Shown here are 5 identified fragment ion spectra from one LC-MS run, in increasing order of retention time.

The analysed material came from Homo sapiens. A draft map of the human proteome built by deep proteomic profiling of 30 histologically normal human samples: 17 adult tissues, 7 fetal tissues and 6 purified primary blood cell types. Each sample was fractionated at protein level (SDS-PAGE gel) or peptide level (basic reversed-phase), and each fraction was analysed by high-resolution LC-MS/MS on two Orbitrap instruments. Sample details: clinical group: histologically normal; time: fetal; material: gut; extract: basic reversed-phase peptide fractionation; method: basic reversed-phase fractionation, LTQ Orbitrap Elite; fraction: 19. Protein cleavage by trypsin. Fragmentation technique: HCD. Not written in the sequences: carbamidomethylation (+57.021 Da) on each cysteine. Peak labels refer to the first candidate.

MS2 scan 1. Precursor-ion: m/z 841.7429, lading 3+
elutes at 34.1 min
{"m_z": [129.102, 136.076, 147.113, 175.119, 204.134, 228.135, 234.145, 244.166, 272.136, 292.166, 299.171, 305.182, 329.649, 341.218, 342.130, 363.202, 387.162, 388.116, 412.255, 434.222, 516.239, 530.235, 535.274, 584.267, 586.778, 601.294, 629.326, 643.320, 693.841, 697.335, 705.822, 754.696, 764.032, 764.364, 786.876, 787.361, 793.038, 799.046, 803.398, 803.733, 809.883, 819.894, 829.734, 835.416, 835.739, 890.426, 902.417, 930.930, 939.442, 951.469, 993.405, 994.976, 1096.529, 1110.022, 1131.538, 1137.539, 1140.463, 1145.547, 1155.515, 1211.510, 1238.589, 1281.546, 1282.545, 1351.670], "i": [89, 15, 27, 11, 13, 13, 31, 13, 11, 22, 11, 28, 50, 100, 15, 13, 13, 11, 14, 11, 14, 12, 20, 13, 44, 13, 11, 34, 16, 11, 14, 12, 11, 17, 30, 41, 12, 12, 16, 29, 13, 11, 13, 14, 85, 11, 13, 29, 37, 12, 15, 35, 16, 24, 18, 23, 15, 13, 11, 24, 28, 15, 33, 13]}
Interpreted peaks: y1 +K 147.11 | y2 +S 234.15 | y3 +A 305.18 | y4 +E 434.22 | y5 +T 535.27 | y10 951.47 | y12 +GE 1137.54 | y13 +T 1238.59 | y14 +I 1351.67 | y22^3+ 803.40 | b2 +DR 272.14 | b3 +D 387.16 | b5^2+ +RD 329.65 | b8^2+ +QCI 530.24 | b9^2+ +L 586.78 | b10^2+ +I 643.32 | b11^2+ +T 693.84 | b13^2+ +GE 786.88 | b16^2+ +SGS 902.42 | b17^2+ +G 930.93 | b18^2+ +K 994.98 | b20^2+ +TE 1110.02 | b21^2+ +A 1145.55 | y1-18 129.10 | b9-17 1155.52 | p-18^3+ 835.74 | y22^3+ isotope 803.73
Assignment: DRDRDQCILITGESGSGKTEASK, confident, 99%

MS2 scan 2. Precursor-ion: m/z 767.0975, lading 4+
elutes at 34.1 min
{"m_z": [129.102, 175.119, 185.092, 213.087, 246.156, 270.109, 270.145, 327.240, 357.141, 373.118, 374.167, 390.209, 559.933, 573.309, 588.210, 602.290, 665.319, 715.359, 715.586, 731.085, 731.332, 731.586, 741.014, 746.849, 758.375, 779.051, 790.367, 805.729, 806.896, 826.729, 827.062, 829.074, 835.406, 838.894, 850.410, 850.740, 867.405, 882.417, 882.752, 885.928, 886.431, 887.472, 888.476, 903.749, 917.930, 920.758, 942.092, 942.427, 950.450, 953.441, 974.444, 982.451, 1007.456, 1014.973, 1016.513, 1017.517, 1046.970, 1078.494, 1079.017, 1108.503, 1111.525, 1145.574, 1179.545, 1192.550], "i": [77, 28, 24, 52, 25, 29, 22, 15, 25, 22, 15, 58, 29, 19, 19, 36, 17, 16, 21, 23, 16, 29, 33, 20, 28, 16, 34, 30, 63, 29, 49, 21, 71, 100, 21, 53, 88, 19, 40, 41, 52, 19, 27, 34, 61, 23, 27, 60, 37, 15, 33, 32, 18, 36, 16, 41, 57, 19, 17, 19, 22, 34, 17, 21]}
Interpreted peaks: y1 +R 175.12 | y3 +SQ 390.21 | y5 +PD 602.29 | y8 +PQM[+15.9949] 974.44 | y11^2+ +QRA 665.32 | y12^2+ +Y 746.85 | y13^2+ +S 790.37 | y14^2+ +P 838.89 | y15^2+ +G 867.41 | y16^2+ +T 917.93 | y17^2+ +E 982.45 | y18^2+ +E 1046.97 | y19^3+ +K 741.01 | y22^3+ +GSL 826.73 | y23^3+ +A 850.41 | y24^3+ +C 903.75 | y25^3+ +D 942.09 | y26^4+ +P 731.09 | b4 357.14 | b6 +CA 588.21 | y14-64^2+ 806.90 | y15-64^2+ 835.41 | y16-64^2+ 885.93 | y17-64^2+ 950.45 | y18-64^2+ 1014.97 | internal GPD 270.11 | internal PDC 373.12 | y26^4+ isotope 731.33 | y26^4+ 2nd isotope 731.59 | y22^3+ isotope 827.06 | y23^3+ isotope 850.74 | y16-64^2+ isotope 886.43 | y25^3+ isotope 942.43
Assignment: SGPDCAGSLKEETGPSYQRAPQM[+15.9949]PDSQR, confident, 99%

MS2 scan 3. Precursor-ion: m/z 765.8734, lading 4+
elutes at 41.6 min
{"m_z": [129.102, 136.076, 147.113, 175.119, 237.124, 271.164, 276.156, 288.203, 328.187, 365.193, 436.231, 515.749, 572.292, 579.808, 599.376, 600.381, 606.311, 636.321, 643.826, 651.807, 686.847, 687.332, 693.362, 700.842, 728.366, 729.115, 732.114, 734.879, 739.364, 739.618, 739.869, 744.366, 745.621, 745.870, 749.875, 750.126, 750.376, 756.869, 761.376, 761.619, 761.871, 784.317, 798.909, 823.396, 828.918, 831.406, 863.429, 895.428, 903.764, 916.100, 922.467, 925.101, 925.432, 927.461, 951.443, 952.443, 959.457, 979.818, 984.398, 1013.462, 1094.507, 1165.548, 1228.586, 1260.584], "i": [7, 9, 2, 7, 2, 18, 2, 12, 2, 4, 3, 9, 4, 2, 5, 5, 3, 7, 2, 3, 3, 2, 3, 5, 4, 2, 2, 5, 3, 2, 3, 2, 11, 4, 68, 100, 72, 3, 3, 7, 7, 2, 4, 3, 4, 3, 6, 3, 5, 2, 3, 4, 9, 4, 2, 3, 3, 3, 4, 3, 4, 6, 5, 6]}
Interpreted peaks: y1 +R 175.12 | y2 +L 288.20 | y10^2+ 643.83 | y11^2+ +V 693.36 | y14^2+ +EQM[+15.9949] 895.43 | y15^2+ +Q 959.46 | y21^2+ 1260.58 | b4^2+ 271.16 | b9^2+ 515.75 | b10^2+ +L 572.29 | b11^2+ +Q 636.32 | b12^2+ +E 700.84 | b16^2+ 952.44 | b23^3+ 925.10 | y14-64^2+ 863.43 | y15-64^2+ 927.46 | y21-64^2+ 1228.59 | b9-17 1013.46 | p-64^4+ 749.88 | p-18^4+ 761.38 | p-17^4+ 761.62 | p-64^4+ isotope 750.13 | p-64^4+ 2nd isotope 750.38 | p-17^4+ isotope 761.87 | b23^3+ isotope 925.43
Assignment: RRLDGESSELQEQM[+15.9949]VEQQQRAEELR, probable, 90%

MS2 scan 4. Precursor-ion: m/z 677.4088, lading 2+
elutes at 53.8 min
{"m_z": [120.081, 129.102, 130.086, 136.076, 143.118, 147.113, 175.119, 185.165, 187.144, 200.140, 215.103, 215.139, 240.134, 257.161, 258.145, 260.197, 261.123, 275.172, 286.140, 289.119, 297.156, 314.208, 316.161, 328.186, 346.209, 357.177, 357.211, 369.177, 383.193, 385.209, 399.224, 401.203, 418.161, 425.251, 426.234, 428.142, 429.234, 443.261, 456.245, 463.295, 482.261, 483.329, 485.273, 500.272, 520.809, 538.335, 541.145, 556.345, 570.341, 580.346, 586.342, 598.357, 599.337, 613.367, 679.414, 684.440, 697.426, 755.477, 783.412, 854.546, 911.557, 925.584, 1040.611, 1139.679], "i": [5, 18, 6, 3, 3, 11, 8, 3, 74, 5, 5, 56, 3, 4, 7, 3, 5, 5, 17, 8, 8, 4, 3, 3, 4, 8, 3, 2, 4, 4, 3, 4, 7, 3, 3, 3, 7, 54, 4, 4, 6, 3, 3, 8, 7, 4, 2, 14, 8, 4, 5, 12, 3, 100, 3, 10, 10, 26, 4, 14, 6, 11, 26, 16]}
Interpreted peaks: y1 +K 147.11 | y2 +Q 275.17 | y3 +A 346.21 | y4 +P 443.26 | y5 +L 556.35 | y6 +K 684.44 | y7 +A 755.48 | y8 +V 854.55 | y9 +A 925.58 | y9^2+ 463.30 | y10 +D 1040.61 | y10^2+ 520.81 | y11 +V 1139.68 | y11^2+ 570.34 | b2 +TL 215.14 | b3 +V 314.21 | b4 +D 429.23 | b5 +A 500.27 | b6 +V 599.34 | b9 +AKL 911.56 | y1-18 129.10 | y1-17 130.09 | y2-18 257.16 | y2-17 258.15 | y4-18 425.25 | y4-17 426.23 | b5-18 482.26 | a2 187.14 | internal AK 200.14 | internal VD 215.10 | internal VDA 286.14 | internal PAQ 297.16 | internal LVD 328.19 | internal DAVA 357.18 | internal VDAV 385.21 | internal LVDA 399.22
Assignment: TLVDAVAKLPAQK, confident, 99%

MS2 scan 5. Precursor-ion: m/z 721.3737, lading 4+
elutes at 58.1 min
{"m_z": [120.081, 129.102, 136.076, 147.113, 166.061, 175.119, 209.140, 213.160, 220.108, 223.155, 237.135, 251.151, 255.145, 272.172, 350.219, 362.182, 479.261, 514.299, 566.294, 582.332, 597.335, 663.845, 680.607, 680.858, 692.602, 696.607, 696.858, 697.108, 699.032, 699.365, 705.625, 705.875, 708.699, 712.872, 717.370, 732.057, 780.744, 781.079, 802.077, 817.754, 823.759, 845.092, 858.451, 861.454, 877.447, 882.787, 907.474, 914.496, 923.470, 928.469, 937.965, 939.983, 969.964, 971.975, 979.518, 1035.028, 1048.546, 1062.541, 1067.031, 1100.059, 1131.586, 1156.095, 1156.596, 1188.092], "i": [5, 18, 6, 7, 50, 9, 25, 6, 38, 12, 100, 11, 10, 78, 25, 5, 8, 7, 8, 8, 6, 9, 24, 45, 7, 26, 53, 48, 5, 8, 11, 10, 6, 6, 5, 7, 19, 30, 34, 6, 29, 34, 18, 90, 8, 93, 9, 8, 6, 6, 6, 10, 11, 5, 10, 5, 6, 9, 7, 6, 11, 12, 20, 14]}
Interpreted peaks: y1 +R 175.12 | y2 +P 272.17 | y4 +LE 514.30 | y16^2+ 969.96 | y20^3+ 802.08 | y21^3+ +E 845.09 | y22^3+ +L 882.79 | y23^3+ +H 928.47 | y23^4+ 696.61 | b2 +VH 237.14 | b3 +L 350.22 | b4 +E 479.26 | y2-17 255.15 | y5-64 597.34 | y16-64^2+ 937.97 | a2 209.14 | y23^4+ isotope 696.86 | y23^4+ 2nd isotope 697.11
Assignment: VHLEPVRIPHWERGEESAVM[+15.9949]LEPR, probable, 90%